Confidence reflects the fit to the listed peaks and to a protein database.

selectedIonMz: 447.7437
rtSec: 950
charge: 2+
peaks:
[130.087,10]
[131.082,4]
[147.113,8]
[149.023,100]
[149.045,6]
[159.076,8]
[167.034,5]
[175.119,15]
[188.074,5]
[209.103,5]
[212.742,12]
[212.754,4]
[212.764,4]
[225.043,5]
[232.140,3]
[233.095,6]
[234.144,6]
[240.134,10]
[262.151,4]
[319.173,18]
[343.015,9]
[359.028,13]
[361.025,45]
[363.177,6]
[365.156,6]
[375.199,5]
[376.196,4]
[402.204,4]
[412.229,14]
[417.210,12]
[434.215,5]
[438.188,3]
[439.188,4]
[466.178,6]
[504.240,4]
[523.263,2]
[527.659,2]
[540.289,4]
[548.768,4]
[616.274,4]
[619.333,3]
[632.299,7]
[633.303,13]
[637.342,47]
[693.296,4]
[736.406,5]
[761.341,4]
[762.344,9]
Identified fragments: y1 +K 147.11, y4 +HAG 412.23, y5 +Q 540.29, y6 +P 637.34, y6^2 319.17, y7 +V 736.41, b2 +AS 159.08, y1-NH3 130.09, y5-NH3 523.26, b3-H2O 240.13, a2 131.08, internal-PQH 363.18, internal-PQHA 434.22
Peptide call: ASVPQHAGK (99%)
PTMs: none
Molecular formula: C38H63N13O12
Monoisotopic mass: 893.4719 Da
Precursor error: +1.0 ppm
Share of listed intensity explained: 29%
Backbone bonds with an ion: 5 of 8
Protein: Nucleolar and coiled-body phosphoprotein 1 (Nolc1, E9Q5C9)
Organism: Mus musculus
Residues whose order the peaks leave open: A1-S2, H6-G8
Another precursor seems to contribute: MEQEAER (2+, m/z 446.70): y1 175.12, y3 375.20, y4 504.24, y5 632.30, y6 761.34

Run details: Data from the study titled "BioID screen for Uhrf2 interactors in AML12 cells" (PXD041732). organism=Mus musculus. Sample details: strain: AML12; material: hepatocyte cell line cells; genotype: doxycycline-inducible Uhrf2-BioID; treatment: doxycycline + MG-132; dose: doxycycline 10 ug/ml, MG-132 5 uM; medium: DMEM, 10% FBS, 1% penicillin/streptomycin, 50 uM biotin; extract: streptavidin pull-down of biotinylated proteins. The proteins underwent trypsin digestion. The measurements were made on Q Exactive HF.